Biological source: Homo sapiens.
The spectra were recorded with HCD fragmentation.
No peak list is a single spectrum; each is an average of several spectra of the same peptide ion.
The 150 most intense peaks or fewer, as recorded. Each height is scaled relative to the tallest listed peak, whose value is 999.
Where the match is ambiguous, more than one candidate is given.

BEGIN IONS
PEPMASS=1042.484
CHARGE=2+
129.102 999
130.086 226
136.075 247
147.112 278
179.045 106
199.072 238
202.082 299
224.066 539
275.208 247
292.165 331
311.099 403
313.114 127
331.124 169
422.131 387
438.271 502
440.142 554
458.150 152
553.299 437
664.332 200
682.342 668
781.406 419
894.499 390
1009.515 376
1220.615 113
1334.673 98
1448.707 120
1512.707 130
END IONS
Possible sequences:
1. QNSELNNM[Oxidation]QDLVEDYKK (0.99)
Molecular formula: C86H138N24O34S
From protein: Keratin, type II cytoskeletal 2 epidermal (KRT2, P35908)
Peaks accounted for: y1-H2O 129.102; y1-NH3 130.086; Y immonium 136.075; y1 147.112; NS internal 202.082; y2 275.208; YK internal 292.165; b3-NH3 313.114; NSE internal 331.124; y3 438.271; y4 553.299; y5-H2O 664.332; y5 682.342; y6 781.406; y7 894.499; y8 1009.515; y10-CH4SO 1220.615; y11-CH4SO 1334.673; y12-CH4SO 1448.707; y12 1512.707